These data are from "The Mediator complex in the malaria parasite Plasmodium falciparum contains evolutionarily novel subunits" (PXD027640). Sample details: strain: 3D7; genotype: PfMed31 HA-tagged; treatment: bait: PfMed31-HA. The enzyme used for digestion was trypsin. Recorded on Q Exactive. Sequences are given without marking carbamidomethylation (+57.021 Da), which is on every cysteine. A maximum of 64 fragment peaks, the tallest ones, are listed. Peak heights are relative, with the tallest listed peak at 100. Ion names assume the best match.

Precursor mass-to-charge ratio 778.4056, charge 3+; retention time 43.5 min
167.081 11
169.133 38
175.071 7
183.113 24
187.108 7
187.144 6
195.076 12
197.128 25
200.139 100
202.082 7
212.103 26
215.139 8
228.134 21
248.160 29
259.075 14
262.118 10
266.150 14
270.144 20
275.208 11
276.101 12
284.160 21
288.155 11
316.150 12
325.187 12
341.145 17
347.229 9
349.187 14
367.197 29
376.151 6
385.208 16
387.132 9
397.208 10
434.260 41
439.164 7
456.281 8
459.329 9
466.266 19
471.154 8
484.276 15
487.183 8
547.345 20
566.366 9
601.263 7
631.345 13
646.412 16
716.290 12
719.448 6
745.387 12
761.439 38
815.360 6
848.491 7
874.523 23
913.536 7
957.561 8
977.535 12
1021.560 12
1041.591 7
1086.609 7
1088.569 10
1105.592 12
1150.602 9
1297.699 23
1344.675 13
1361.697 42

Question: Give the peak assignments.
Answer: 200.139 (a2); 228.134 (b2); 248.160 (y2); 266.150 (int PVS-H2O); 270.144 (int VST-H2O); 284.160 (int PVS); 288.155 (int VST); 325.187 (b3); 341.145 (int PNE); 347.229 (y3); 376.151 (int M(ox)ID); 385.208 (int PVST); 434.260 (y4); 484.276 (int PVSTV); 547.345 (y5); 601.263 (int PNEM(ox)I); 631.345 (int PVSTVF); 646.412 (y6); 716.290 (int PNEM(ox)ID); 761.439 (y7); 874.523 (y8); 957.561 (y9-CH4SO); 1021.560 (y9); 1086.609 (y10-CH4SO); 1150.602 (y10); 1297.699 (y12-CH4SO); 1344.675 (y12-NH3); 1361.697 (y12)

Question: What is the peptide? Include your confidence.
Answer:
1. NLPVSTVFNPNEM(ox)IDVISVTK [near certain]

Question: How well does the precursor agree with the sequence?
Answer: Theoretical m/z = 778.4068, thus error = -1.5 ppm.